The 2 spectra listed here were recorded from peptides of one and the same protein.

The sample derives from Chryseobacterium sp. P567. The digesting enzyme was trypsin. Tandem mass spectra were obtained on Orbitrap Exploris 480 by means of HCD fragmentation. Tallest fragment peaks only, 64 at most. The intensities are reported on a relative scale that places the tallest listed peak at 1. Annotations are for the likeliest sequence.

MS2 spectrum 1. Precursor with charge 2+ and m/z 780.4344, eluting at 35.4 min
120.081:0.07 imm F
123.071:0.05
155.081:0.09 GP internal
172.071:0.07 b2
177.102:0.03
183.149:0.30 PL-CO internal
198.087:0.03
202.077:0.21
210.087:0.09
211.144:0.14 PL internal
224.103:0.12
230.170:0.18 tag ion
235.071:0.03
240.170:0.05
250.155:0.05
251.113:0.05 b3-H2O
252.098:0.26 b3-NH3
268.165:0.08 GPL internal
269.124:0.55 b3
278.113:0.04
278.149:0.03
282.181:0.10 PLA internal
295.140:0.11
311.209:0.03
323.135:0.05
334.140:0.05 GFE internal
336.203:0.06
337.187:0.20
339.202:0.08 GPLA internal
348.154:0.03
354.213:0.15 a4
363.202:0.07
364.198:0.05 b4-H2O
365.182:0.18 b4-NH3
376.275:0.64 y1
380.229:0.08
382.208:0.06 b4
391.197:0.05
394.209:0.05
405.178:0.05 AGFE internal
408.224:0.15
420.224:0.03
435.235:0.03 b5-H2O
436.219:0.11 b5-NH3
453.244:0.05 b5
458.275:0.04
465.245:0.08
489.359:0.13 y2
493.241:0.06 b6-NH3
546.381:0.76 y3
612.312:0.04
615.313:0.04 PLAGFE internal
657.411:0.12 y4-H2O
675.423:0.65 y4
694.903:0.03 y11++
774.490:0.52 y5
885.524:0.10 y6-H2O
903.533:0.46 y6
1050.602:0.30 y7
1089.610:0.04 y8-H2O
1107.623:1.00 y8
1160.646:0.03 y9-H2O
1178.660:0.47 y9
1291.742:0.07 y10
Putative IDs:
#1 NGPLAGFEVEGIK[TMT6plex] (secure, 99%)

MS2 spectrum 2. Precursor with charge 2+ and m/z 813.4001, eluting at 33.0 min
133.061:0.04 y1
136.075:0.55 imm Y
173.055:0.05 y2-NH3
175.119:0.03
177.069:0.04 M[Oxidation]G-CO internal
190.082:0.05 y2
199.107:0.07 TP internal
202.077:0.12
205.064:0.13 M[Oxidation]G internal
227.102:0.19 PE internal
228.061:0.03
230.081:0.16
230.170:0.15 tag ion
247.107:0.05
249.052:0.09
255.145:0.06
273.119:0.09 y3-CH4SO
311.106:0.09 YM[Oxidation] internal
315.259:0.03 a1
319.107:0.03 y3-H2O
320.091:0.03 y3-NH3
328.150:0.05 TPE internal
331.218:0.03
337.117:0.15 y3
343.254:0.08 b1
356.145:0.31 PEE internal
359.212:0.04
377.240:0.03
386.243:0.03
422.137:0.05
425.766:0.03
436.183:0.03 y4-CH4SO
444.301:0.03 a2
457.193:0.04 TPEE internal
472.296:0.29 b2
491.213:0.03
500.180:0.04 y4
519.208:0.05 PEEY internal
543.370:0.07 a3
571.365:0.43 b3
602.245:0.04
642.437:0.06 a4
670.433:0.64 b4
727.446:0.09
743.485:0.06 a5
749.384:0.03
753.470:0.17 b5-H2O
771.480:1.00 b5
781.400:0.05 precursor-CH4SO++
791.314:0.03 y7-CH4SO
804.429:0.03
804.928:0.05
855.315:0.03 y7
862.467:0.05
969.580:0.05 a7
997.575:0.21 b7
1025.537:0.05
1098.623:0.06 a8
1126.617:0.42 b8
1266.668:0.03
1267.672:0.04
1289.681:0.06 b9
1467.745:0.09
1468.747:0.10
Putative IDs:
#1 [TMT6plex]-LEVVTPEEYM[Oxidation]GN (secure, 99%)

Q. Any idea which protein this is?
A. Elongation factor G (fusA, A0A1Z3W7D5, Chryseobacterium indologenes).

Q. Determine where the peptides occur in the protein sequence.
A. NGPLAGFEVEGIK (564-576), LEVVTPEEYMGN (620-631).

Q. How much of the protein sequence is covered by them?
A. They account for 25 of the protein's 705 residues (4%).